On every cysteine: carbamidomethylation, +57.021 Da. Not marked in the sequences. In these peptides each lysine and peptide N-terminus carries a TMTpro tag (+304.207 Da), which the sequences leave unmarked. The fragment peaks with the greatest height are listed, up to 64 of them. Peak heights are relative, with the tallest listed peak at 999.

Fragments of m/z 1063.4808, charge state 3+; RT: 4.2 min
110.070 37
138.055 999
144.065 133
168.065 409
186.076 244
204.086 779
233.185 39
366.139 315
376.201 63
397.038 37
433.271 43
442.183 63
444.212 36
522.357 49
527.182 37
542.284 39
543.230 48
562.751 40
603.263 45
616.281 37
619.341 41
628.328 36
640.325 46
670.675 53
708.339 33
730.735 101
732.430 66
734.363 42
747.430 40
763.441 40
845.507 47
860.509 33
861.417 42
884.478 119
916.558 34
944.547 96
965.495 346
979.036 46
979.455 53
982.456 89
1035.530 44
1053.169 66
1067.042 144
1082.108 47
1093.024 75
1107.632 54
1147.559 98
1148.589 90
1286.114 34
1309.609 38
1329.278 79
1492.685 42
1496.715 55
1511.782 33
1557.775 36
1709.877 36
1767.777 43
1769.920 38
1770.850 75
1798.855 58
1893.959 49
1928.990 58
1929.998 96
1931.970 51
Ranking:
  QEGILYVDGASN[Glycan:HexNAc4Hex4]R via the M+2 peak (90%)
Modified residues: an N-glycan of composition HexNAc4Hex4 on N12; Monoisotopic mass: 3185.4306 Da; Explained intensity: 55%; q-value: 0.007; Protein match: Laminin subunit alpha-2 (LAMA2, P24043); Location: 2857-2869; Taxon: Homo sapiens
Peak assignments: 138.06 HexNAc fragment oxonium, 144.07 HexNAc fragment oxonium, 168.07 HexNAc-2H2O oxonium, 186.08 HexNAc-H2O oxonium, 204.09 HexNAc oxonium, 366.14 HexHexNAc oxonium, 376.20 y3, 433.27 b1, 619.34 b3, 732.43 b4, 845.51 b5, 1107.63 b7, 1147.56 y11-NH3, 1309.61 Y5 2+, 1928.99 Y1, 1930.00 Y1 isotope

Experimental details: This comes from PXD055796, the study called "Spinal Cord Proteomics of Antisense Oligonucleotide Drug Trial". The biological material was derived from Homo sapiens. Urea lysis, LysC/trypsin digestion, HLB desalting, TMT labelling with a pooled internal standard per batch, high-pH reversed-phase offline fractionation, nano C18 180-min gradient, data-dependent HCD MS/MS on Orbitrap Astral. Sample details: run type: fraction series; material: spinal cord tissue; extract: high-pH reversed-phase peptide fraction; fraction: 54. Digestion: trypsin. Recorded with HCD fragmentation (instrument: Orbitrap Astral).